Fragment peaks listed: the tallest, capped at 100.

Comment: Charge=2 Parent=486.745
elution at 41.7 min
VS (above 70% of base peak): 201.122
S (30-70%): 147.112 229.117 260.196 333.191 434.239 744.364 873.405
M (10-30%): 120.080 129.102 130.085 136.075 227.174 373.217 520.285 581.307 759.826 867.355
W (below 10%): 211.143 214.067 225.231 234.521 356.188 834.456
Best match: VEYFTWK
Est. probability: 99%
Molecular formula: C49H65N9O12; Calculated monoisotopic mass: 971.4753 Da; Intensity explained: 75%; Cleavages seen: 6 of 6; Protein match: Uncharacterized protein (CELE_Y49A10A.2, Q0KHC1); Neutral mass: 971.475 Da
Peak annotations: 120.080 Imm-F | 129.102 y1-18 | 130.085 y1-17 | 136.075 Imm-Y | 147.112 y1 | 201.122 a2 | 229.117 b2 | 333.191 y2 | 434.239 y3 | 581.307 y4 | 744.364 y5 | 873.405 y6

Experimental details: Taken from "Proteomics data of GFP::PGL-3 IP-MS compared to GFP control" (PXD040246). Taxon: Caenorhabditis elegans. Conditions of this sample: material: embryos; treatment: heat stress (26 °C); extract: GFP-Trap immunoprecipitation. The protein sample was treated with trypsin for digestion. Instrument: Orbitrap Exploris 480, HCD.